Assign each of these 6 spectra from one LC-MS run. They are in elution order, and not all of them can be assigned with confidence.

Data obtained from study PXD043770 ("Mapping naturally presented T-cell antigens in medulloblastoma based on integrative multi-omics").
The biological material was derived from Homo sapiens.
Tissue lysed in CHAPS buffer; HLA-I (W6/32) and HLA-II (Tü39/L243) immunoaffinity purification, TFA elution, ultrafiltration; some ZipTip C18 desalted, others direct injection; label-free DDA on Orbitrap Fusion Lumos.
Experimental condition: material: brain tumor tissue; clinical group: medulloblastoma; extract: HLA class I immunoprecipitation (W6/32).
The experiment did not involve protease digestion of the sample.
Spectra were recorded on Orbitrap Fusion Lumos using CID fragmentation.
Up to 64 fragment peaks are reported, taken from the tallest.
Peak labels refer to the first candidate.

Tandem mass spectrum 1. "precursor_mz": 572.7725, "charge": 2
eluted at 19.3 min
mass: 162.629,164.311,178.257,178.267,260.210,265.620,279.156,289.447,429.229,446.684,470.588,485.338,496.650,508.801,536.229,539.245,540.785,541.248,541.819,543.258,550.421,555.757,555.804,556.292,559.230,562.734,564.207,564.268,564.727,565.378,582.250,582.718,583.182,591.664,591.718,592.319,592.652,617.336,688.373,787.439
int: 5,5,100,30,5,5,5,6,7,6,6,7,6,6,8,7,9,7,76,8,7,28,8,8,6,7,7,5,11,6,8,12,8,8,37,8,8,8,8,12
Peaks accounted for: nothing assigned
Proposed peptide: none found

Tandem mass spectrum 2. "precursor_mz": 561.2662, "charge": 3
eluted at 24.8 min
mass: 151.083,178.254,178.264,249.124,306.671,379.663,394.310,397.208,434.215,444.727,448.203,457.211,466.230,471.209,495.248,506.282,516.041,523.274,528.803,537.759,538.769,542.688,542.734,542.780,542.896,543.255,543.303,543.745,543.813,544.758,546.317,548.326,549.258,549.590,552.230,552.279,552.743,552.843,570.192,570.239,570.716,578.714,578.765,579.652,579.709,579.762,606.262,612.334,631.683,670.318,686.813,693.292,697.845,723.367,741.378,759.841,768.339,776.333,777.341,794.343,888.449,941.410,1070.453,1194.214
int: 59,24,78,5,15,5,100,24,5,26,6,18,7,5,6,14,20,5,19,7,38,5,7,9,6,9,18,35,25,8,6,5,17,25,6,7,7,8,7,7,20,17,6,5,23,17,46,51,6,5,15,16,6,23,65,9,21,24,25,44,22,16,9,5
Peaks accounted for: 397.21 -> y3, 612.33 -> y5, 306.67 -> y5^2, 741.38 -> y6, 888.45 -> y7, 444.73 -> y7^2, 495.25 -> y8^2, 538.77 -> y9^2, 434.22 -> b3, 606.26 -> b5, 693.29 -> b6, 794.34 -> b7, 941.41 -> b8, 471.21 -> b8^2, 1070.45 -> b9, 686.81 -> b12^2, 768.34 -> b13^2, 723.37 -> y6-H2O, 776.33 -> b7-H2O, 570.24 -> b10-H2O^2, 249.12 -> internal-TF, 466.23 -> internal-SKSY
Proposed peptide: YNRGDSTFESKSYK
Match probability: 0.99
Alternatives: none found
Calculated monoisotopic mass: 1680.7744 Da
Precursor mass error: +1.4 ppm
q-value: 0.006

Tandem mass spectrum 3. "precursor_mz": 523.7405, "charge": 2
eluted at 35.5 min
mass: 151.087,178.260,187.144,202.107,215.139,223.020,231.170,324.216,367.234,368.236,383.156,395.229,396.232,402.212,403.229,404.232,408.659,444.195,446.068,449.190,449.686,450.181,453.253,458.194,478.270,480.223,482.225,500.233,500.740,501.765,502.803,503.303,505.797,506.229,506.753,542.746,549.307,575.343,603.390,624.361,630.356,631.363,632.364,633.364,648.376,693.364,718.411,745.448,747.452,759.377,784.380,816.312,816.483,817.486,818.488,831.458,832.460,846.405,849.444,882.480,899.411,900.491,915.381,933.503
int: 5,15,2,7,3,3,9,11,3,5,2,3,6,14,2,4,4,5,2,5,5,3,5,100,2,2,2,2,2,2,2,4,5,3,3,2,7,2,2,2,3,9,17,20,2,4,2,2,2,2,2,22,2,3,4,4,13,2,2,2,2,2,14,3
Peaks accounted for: nothing assigned
Proposed peptide: unassigned

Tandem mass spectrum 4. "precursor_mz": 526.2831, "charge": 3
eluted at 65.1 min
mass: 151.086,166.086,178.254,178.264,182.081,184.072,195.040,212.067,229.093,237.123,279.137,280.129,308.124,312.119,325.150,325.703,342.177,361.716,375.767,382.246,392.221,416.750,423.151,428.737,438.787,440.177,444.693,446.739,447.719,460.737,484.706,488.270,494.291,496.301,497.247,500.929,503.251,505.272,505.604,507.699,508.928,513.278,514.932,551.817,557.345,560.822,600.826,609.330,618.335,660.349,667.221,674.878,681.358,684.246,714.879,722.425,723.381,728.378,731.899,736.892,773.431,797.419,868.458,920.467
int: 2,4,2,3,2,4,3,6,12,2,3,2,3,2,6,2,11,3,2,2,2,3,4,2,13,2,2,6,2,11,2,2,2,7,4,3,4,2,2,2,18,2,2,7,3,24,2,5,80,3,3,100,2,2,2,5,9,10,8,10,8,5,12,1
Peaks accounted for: 182.08 -> y1, 325.70 -> y5^2, 382.25 -> y6^2, 438.79 -> y7^2, 496.30 -> y8^2, 560.82 -> y9^2, 618.34 -> y10^2, 674.88 -> y11^2, 731.90 -> y12^2, 488.27 -> y12^3, 229.09 -> b2, 342.18 -> b3, 551.82 -> y9-H2O^2, 609.33 -> y10-H2O^2, 723.38 -> y12-NH3^2, 212.07 -> b2-NH3, 325.15 -> b3-NH3, 440.18 -> b4-NH3, 684.25 -> b6-NH3
Proposed peptide: NNLDEDLIRKLAY
Match probability: 0.99
Alternatives: none found
Calculated monoisotopic mass: 1575.8257 Da
Precursor mass error: +1.1 ppm
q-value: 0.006
Likely co-fragmented peptide: AARDVFLM[Oxidation]L/2 at m/z 526.28, with 279.14 -> y2, 392.22 -> y3, 513.28 -> b5, 660.35 -> b6, 773.43 -> b7, 920.47 -> b8

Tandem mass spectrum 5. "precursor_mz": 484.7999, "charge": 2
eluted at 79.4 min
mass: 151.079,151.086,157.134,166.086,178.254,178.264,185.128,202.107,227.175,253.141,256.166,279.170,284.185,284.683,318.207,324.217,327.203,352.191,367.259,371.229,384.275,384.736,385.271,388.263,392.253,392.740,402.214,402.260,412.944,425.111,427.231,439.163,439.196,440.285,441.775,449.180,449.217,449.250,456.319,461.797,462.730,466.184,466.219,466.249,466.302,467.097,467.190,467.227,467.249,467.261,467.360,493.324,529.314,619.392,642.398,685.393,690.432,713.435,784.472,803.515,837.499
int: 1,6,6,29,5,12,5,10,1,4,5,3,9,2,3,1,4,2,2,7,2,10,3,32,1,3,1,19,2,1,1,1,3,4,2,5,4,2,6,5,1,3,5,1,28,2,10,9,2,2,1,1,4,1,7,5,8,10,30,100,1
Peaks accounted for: 166.09 -> y1, 279.17 -> y2, 529.31 -> y4, 642.40 -> y5, 327.20 -> b3, 440.29 -> b4, 690.43 -> b6, 803.52 -> b7, 402.26 -> b7^2
Proposed peptide: LVNLIHLF
Match probability: 0.50
Alternatives: none found

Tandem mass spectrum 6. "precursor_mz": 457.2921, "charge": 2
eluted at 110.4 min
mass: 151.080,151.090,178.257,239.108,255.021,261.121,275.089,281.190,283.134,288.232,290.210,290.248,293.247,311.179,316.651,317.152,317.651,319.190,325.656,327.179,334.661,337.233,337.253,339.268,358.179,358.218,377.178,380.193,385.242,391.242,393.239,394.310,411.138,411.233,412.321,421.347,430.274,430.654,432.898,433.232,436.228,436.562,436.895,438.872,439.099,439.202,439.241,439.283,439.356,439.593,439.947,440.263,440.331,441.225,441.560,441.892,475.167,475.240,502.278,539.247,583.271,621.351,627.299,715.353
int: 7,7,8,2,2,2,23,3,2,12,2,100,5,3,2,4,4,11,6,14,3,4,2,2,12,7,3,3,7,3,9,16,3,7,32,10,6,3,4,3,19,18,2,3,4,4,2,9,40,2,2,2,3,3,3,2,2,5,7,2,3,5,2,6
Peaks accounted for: nothing assigned
Proposed peptide: none found